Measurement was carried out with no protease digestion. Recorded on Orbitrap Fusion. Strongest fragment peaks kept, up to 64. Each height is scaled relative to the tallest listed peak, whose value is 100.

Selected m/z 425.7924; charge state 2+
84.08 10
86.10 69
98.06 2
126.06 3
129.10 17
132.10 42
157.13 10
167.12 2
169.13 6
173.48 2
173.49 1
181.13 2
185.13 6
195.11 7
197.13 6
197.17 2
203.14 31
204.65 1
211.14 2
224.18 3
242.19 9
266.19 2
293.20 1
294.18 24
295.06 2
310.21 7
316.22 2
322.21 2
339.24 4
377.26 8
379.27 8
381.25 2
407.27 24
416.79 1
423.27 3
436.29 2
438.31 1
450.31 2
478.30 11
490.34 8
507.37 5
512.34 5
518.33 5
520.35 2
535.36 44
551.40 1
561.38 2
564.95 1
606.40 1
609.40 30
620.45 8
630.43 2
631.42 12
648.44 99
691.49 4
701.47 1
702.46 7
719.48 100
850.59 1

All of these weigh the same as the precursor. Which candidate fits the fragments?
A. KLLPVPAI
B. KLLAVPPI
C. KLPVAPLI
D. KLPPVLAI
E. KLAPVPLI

It is D, KLPPVLAI. The b and y ion matches total 7 for A, 4 for B, 8 for C, 11 for D and 5 for E.

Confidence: 99%
Interpreted peaks: b7+ at 719.48; b6+ at 648.44; imm L/I at 86.10; b5+ at 535.36; y1+ at 132.10; y2+ at 203.14; y6+ at 609.40; internal LPPV at 407.27; internal PPV at 294.18; b6-NH3+ at 631.42; internal PPVLA at 478.30; imm K-NH3 at 84.08; b2+ at 242.19; a6+ at 620.45; internal PVL at 310.21; b7-NH3+ at 702.46; internal PP at 195.11; internal PV at 197.13; y2-H2O+ at 185.13; internal PV-CO at 169.13; b5-NH3+ at 518.33; a5+ at 507.37; y5+ at 512.34; a7+ at 691.49; b3+ at 339.24; b2-H2O+ at 224.18; internal PVLA at 381.25; y3+ at 316.22; b3-NH3+ at 322.21; internal PP-CO at 167.12; b4+ at 436.29; b6-H2O+ at 630.43; internal LP at 211.14; b7-H2O+ at 701.47; precursor-H2O++ at 416.79